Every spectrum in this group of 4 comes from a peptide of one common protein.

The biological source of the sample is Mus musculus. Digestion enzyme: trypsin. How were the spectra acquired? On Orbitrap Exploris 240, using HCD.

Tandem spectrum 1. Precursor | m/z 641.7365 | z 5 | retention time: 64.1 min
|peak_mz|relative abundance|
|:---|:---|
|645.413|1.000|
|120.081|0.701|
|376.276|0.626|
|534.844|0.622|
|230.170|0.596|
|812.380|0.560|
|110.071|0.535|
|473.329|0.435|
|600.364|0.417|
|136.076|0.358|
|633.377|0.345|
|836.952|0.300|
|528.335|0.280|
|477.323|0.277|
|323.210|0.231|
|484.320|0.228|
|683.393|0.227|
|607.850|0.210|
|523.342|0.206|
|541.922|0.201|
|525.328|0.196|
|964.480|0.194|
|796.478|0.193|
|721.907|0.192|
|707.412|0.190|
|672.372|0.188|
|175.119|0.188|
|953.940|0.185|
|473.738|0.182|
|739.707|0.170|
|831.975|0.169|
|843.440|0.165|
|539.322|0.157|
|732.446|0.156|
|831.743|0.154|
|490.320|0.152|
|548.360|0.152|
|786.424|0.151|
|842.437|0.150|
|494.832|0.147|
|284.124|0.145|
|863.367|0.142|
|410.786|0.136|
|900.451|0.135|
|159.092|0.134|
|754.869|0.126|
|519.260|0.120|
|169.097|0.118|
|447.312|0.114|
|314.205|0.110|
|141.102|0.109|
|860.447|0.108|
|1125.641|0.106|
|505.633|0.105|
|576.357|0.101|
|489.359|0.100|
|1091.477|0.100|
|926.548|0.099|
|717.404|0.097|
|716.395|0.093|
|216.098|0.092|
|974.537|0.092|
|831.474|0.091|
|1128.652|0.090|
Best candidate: (+229.16)-FWAHEHWGLDDPADVMTFSK(+229.16)K(+229.16) (confidence 99%)
Fragment annotation: 376.276 y1 | 410.786 y3(2+) | 484.320 y4(2+) | 534.844 y5(2+) | 600.364 y6(2+) | 707.412 y8(2+) | 900.451 b5 | 519.260 b6(2+) | 754.869 b10(2+) | 812.380 b11(2+) | 541.922 b11(3+) | 953.940 b14(2+) | 284.124 int(DPA) | 110.071 imm H | 120.081 imm F | 159.092 imm W | 230.170 intact tag
Probably co-isolated: (+229.16)-C(+57.02)MALSTAILVGEAK(+229.16), 3+, precursor 641.37. Ions: 447.312 y2 | 576.357 y3 | 633.377 y4 | 732.446 y5 | 964.480 b7

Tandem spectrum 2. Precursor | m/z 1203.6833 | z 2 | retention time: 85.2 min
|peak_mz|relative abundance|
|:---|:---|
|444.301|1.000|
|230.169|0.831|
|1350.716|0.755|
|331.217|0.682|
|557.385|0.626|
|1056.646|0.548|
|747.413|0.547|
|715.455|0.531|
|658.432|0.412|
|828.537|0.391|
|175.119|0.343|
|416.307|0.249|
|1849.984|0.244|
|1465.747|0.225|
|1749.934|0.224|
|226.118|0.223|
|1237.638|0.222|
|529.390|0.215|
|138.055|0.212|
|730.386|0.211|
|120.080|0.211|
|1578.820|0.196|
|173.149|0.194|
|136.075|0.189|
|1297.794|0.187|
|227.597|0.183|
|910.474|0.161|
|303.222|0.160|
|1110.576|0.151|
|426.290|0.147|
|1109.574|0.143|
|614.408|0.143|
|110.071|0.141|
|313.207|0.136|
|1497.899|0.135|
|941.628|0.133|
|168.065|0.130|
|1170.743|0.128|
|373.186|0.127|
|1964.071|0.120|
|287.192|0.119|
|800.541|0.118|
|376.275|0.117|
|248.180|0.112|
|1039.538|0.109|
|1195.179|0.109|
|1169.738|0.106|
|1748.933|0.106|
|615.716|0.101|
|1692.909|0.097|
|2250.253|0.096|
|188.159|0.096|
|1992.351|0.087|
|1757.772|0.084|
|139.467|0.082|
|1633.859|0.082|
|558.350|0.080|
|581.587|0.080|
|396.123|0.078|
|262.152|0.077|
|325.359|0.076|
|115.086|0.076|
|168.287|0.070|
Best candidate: (+229.16)-TLLTGLLDLQAQYPQFISR (confidence 99%)
Fragment annotation: 175.119 y1 | 262.152 y2 | 747.413 y6 | 910.474 y7 | 1109.574 y9 | 1237.638 y10 | 1350.716 y11 | 1465.747 y12 | 1578.820 y13 | 1748.933 y15 | 1849.984 y16 | 331.217 b1 | 444.301 b2 | 557.385 b3 | 658.432 b4 | 715.455 b5 | 828.537 b6 | 941.628 b7 | 1056.646 b8 | 1169.738 b9 | 1297.794 b10 | 730.386 y6-17 | 426.290 b2-18 | 303.222 a1 | 416.307 a2 | 529.390 a3 | 800.541 a6 | 1195.179 prec-17(2+) | 226.118 int(PQ) | 373.186 int(PQF) | 120.080 imm F | 136.075 imm Y | 230.169 intact tag | 1110.576 y9+i | 1170.743 b9+i

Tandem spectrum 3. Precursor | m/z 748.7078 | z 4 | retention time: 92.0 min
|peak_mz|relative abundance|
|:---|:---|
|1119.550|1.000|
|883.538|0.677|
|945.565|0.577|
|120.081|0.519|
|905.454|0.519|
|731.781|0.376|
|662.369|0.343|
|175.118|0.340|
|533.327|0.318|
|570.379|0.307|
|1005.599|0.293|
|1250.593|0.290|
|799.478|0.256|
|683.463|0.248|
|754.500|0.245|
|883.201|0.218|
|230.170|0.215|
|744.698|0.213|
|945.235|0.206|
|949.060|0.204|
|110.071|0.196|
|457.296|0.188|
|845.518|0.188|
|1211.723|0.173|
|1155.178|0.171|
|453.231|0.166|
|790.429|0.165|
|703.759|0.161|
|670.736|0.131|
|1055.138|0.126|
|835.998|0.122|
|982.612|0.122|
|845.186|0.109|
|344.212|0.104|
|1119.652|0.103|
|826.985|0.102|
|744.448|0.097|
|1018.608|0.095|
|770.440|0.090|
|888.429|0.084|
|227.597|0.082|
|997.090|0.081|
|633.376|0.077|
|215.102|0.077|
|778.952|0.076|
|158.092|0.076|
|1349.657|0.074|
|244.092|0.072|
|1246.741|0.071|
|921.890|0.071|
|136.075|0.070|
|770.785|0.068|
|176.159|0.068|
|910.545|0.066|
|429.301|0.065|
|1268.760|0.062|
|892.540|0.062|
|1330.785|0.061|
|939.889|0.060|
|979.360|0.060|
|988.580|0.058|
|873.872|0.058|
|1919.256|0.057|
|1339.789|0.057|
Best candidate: (+229.16)-NLLLAEVINIIK(+229.16)REDLLNNVAR (confidence 99%)
Fragment annotation: 175.118 y1 | 799.478 y7 | 778.952 y11(2+) | 949.060 y14(2+) | 1005.599 y15(2+) | 670.736 y15(3+) | 1055.138 y16(2+) | 703.759 y16(3+) | 1119.652 y17(2+) | 1155.178 y18(2+) | 1211.723 y19(2+) | 344.212 b1 | 457.296 b2 | 570.379 b3 | 683.463 b4 | 754.500 b5 | 883.538 b6 | 982.612 b7 | 731.781 b15(3+) | 845.186 b18(3+) | 883.201 b19(3+) | 939.889 b21(3+) | 158.092 y1-17 | 826.985 y12-17(2+) | 997.090 y15-17(2+) | 429.301 a2 | 744.448 prec-17(4+) | 230.170 intact tag | 744.698 prec-17(4+)+i | 845.518 b18(3+)+i

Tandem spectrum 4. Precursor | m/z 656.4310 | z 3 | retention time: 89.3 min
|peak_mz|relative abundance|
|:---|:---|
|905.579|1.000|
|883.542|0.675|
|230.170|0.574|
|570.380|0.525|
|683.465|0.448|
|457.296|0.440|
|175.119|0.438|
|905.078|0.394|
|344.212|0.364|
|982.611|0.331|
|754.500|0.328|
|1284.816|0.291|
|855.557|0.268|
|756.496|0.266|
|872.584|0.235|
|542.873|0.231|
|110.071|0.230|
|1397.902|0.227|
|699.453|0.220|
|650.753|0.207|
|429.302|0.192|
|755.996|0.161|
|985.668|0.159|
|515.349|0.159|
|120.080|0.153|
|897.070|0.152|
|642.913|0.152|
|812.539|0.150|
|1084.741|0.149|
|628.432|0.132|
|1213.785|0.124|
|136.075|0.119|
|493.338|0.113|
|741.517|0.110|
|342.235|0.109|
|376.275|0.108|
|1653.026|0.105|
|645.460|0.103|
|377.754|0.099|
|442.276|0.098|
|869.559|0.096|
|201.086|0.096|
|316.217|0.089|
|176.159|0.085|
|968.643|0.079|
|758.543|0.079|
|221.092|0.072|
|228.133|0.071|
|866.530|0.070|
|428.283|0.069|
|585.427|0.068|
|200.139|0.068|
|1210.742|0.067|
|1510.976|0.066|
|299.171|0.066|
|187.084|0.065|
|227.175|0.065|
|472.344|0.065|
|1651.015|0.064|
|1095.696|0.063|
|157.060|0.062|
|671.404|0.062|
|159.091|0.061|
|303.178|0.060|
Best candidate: (+229.16)-NLLLAEVINIIK(+229.16)R (confidence 99%)
Fragment annotation: 175.119 y1 | 645.460 y3 | 758.543 y4 | 872.584 y5 | 985.668 y6 | 493.338 y6(2+) | 1084.741 y7 | 542.873 y7(2+) | 1213.785 y8 | 1284.816 y9 | 642.913 y9(2+) | 1397.902 y10 | 699.453 y10(2+) | 1510.976 y11 | 755.996 y11(2+) | 812.539 y12(2+) | 344.212 b1 | 457.296 b2 | 570.380 b3 | 683.465 b4 | 754.500 b5 | 883.542 b6 | 982.611 b7 | 1095.696 b8 | 515.349 y2-17 | 628.432 y3-17 | 741.517 y4-17 | 855.557 y5-17 | 428.283 y5-17(2+) | 968.643 y6-17 | 316.217 a1 | 429.302 a2 | 650.753 prec-17(3+) | 200.139 int(IN-28) | 201.086 int(AE) | 227.175 int(LL) | 228.133 int(IN) | 230.170 intact tag | 756.496 y11(2+)+i

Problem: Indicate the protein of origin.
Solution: 4-aminobutyrate aminotransferase, mitochondrial (Abat, P61922).

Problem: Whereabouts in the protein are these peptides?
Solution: FWAHEHWGLDDPADVMTFSKK (338-358), NLLLAEVINIIKR (389-401), NLLLAEVINIIKREDLLNNVAR (389-410), TLLTGLLDLQAQYPQFISR (414-432).

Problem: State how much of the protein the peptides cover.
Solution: They cover 12% of the protein, 62 of its 500 residues.